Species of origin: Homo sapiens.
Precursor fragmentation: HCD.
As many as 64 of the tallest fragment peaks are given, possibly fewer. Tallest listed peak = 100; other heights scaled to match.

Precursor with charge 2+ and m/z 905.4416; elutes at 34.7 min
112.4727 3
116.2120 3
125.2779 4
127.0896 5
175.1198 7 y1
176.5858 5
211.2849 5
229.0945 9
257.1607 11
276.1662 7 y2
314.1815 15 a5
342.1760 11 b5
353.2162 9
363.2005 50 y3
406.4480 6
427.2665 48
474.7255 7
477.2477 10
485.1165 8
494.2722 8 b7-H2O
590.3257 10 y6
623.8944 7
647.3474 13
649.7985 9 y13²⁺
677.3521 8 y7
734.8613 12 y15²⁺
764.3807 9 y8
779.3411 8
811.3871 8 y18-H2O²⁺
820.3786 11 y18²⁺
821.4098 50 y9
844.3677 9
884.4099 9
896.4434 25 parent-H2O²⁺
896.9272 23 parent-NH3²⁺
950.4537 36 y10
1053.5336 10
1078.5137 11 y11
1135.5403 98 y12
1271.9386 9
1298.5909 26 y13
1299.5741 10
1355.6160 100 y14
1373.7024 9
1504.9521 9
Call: GIGGGIGYGQEGSSGAVSTR, 99%
Modified residues: none; Elemental formula: C74H120N24O29; Mass error: +1.8 ppm; Backbone bonds with an ion: 14 of 19